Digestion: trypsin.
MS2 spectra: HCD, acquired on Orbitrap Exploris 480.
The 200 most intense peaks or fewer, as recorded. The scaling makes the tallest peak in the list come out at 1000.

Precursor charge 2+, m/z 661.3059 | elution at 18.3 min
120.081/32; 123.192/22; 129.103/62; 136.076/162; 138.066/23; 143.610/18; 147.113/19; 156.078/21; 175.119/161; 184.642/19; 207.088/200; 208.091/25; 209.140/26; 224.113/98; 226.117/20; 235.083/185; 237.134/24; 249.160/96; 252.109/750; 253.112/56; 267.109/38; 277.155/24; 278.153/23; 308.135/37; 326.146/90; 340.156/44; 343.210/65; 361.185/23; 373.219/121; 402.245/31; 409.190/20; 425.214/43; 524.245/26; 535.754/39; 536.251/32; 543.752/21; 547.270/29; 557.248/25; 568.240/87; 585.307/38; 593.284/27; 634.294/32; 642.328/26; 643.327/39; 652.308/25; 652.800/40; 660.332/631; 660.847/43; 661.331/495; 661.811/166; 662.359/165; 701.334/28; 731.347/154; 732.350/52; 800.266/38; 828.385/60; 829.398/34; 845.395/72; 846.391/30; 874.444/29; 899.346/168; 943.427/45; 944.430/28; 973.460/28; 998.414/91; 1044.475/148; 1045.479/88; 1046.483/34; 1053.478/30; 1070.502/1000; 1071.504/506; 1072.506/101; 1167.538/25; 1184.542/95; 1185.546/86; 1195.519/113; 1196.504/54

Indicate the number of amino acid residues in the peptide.
Number of residues: 11.

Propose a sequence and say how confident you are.
HNPQNPSWADR
Match confidence: 99%
Alternative assignments: none

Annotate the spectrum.
175.119 = y1, 224.113 = a2, 226.117 = internal PQ, 235.083 = b2-NH3, 252.109 = b2, 253.112 = b2 iso1, 361.185 = y3, 524.245 = internal PQNPS, 535.754 = y9++, 536.251 = y9++ iso1, 634.294 = y5, 731.347 = y6, 732.350 = y6 iso1, 845.395 = y7, 1053.478 = y9-NH3, 1070.502 = y9, 1071.504 = y9 iso1, 1072.506 = y9 iso2, 1184.542 = y10, 1185.546 = y10 iso1

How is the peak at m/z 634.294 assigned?
What appears at m/z 634.294 is y5, namely the last 5 residues (SWADR), charge 1+.

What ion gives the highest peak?
The ion at m/z 1070.502 is y9, corresponding to the last 9 residues (PQNPSWADR), charge 1+.